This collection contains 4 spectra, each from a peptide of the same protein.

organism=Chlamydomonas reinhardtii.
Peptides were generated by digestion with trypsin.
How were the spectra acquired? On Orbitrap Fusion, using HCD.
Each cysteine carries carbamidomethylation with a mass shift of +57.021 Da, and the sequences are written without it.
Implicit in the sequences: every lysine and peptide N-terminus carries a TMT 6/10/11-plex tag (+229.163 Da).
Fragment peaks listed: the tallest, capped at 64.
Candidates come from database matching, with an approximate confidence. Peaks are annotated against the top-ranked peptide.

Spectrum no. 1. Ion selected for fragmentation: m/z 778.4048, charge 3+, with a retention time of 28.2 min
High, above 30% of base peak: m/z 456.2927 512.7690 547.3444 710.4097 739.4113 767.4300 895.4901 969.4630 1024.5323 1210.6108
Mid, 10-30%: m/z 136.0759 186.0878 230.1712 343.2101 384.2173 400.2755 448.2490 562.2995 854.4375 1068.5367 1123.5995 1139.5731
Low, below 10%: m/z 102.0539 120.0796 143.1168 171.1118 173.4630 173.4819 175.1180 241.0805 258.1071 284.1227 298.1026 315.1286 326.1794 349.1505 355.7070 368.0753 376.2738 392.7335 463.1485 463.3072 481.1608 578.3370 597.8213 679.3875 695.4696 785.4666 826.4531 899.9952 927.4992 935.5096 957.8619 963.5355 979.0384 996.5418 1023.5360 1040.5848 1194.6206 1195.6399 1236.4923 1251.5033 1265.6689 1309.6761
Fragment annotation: 102.0539 Imm-E | 120.0796 Imm-F | 136.0759 Imm-Y | 143.1168 int VA-CO | 171.1118 int VA | 175.1180 y1 | 186.0878 int GQ | 230.1712 tag ion | 258.1071 int QE | 284.1227 int DPA | 315.1286 int GQE | 326.1794 y3-NH3 | 343.2101 y3 | 349.1505 int YGQ | 400.2755 b2 | 456.2927 y4 | 547.3444 b3 | 710.4097 b4 | 739.4113 y7 | 767.4300 b5 | 854.4375 y8 | 895.4901 b6 | 969.4630 y9 | 996.5418 a7 | 1024.5323 b7 | 1068.5367 y10 | 1123.5995 b8 | 1139.5731 y11 | 1210.6108 y12 | 1265.6689 b10 | 1309.6761 y13
Possible identities:
#1 AVFYGQEVAAVDDPADLPAR	near certain

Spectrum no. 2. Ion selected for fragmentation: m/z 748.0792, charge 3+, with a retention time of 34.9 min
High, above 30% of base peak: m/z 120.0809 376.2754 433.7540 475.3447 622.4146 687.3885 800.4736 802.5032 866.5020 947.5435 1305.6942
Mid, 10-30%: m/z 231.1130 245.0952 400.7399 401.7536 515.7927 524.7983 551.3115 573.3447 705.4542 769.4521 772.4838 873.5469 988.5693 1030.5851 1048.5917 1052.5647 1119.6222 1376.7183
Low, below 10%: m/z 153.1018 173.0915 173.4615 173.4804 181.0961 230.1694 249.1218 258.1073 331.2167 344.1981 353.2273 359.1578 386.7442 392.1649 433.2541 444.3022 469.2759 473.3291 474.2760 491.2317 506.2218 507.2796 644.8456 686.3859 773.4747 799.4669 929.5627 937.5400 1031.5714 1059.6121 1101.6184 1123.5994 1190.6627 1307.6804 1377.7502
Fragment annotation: 120.0809 Imm-F | 173.0915 int TA | 230.1694 tag ion | 231.1130 int FT-H2O | 245.0952 int PM[Oxidation] | 249.1218 int FT | 258.1073 int AAD | 331.2167 b1 | 359.1578 int TAAD | 376.2754 y1 | 392.1649 int PM[Oxidation]F | 401.7536 y5-CH4SO²⁺ | 433.7540 y5²⁺ | 444.3022 b2 | 469.2759 y6²⁺ | 475.3447 y2 | 491.2317 int PM[Oxidation]FV | 573.3447 b3 | 622.4146 y3 | 687.3885 b4 | 705.4542 y4-CH4SO | 769.4521 y4 | 800.4736 b5 | 802.5032 y5-CH4SO | 866.5020 y5 | 937.5400 y6 | 947.5435 b6 | 988.5693 y7-CH4SO | 1030.5851 b7-H2O | 1031.5714 b7-NH3 | 1048.5917 b7 | 1052.5647 y7 | 1059.6121 y8-CH4SO | 1101.6184 b8-H2O | 1119.6222 b8 | 1123.5994 y8 | 1190.6627 b9 | 1305.6942 b10 | 1376.7183 b11
Possible identities:
#1 TLENIFTAADAPM[Oxidation]FVK	near certain

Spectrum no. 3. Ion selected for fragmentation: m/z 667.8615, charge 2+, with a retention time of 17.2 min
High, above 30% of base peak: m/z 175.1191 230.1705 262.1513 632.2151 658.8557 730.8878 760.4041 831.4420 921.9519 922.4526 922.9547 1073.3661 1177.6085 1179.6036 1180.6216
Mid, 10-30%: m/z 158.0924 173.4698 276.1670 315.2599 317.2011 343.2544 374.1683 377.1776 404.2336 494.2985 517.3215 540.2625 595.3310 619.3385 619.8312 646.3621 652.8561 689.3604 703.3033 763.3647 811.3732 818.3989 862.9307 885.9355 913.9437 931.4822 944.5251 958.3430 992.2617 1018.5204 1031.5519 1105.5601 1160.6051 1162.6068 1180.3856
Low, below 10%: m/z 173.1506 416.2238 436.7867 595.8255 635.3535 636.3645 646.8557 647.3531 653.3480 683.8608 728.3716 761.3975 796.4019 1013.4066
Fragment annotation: 158.0924 y1-NH3 | 175.1191 y1 | 230.1705 tag ion | 317.2011 b1 | 374.1683 y3-NH3 | 404.2336 b2 | 517.3215 b3 | 646.3621 b4 | 658.8557 p-H2O²⁺ | 689.3604 y6 | 760.4041 b5 | 818.3989 y7 | 831.4420 b6 | 931.4822 y8 | 944.5251 b7 | 1018.5204 y9 | 1031.5519 b8 | 1160.6051 b9
Possible identities:
#1 SSLENALSER	near certain

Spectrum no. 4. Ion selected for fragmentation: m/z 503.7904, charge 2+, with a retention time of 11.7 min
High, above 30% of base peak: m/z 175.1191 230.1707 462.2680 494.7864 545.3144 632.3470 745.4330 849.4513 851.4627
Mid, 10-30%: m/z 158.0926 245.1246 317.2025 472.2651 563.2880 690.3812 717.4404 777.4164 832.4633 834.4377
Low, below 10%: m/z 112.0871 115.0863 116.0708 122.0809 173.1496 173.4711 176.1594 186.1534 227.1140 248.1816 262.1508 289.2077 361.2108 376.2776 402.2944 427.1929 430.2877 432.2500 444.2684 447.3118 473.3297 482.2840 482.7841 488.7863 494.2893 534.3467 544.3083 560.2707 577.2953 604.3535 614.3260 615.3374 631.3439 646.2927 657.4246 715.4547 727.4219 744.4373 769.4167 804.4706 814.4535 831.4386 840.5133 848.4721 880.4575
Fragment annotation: 112.0871 Imm-R-NH3 | 158.0926 y1-NH3 | 175.1191 y1 | 230.1707 tag ion | 245.1246 y2-NH3 | 262.1508 y2 | 289.2077 a1 | 317.2025 b1 | 402.2944 a2 | 430.2877 b2 | 462.2680 y4 | 494.7864 p-H2O²⁺ | 545.3144 b3 | 560.2707 y5-NH3 | 577.2953 y5 | 604.3535 a4 | 632.3470 b4 | 690.3812 y6 | 717.4404 a5 | 727.4219 b5-H2O | 745.4330 b5 | 804.4706 a6 | 814.4535 b6-H2O | 832.4633 b6
Possible identities:
#1 SLDSISR	near certain

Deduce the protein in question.
TmcB/TmcC TPR repeats domain-containing protein (CHLRE_01g004157v5, A0A2K3E4W9).